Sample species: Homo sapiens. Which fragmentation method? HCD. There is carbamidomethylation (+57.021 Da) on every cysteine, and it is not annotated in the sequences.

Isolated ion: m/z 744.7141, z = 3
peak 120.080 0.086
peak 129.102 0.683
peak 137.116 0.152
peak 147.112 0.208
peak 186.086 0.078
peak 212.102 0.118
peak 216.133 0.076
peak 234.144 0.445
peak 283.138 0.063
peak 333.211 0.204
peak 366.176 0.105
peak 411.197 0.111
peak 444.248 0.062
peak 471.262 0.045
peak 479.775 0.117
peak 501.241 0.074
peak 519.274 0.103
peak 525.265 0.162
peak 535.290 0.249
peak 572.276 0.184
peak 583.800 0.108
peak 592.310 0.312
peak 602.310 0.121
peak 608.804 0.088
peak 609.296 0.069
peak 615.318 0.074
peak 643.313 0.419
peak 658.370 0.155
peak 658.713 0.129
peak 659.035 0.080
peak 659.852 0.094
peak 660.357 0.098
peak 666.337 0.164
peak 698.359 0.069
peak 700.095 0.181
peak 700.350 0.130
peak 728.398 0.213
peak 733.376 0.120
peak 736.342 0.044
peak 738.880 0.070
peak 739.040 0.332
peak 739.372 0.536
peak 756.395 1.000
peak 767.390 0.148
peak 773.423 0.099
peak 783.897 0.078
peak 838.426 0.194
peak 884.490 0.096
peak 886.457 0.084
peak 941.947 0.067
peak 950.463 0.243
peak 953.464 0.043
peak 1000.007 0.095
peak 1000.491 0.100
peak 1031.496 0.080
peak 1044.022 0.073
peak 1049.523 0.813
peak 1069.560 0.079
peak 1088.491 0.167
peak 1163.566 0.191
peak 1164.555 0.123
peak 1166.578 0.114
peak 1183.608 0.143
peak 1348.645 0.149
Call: RDTQAAIKGQNPNATFGEVSK
Confidence in the match: 0.99
Other candidates: none found
Modifications: none
Formula: C94H154N30O33
Precursor mass error: -4.0 ppm
Share of listed intensity explained: 77%
Cleavages seen: 15 of 20
Precursor neutral mass: 2231.120 Da
Order not fixed by the main ion series: R1-Q4, P12-N13, G17-E18
Peak labels: 756.395 (b7), 1049.523 (y10), 129.102 (y1-H2O), 739.372 (b7-NH3), 234.144 (y2), 643.313 (b6), 739.040 (precursor-NH3+++), 592.310 (b11++), 535.290 (b10++), 950.463 (b18++), 728.398 (a7), 147.112 (y1), 333.211 (y3), 838.426 (y8), 1163.566 (y11), 572.276 (b5), 666.337 (y6), 525.265 (y10++), 1348.645 (y13), 767.390 (y7), 1183.608 (b11), 733.376 (b14++), 212.102 (internal NP), 1166.578 (b11-NH3), 583.800 (b11-NH3++), 519.274 (y5), 884.490 (b8), 1000.007 (b19++), 120.080 (immonium F), 1069.560 (b10), 783.897 (b15++), 186.086 (internal GQ), 216.133 (y2-H2O), 615.318 (a6), 501.241 (b4), 738.880 (y14++), 941.947 (b18-NH3++), 283.138 (internal PNA), 444.248 (y4-H2O), 471.262 (b9++)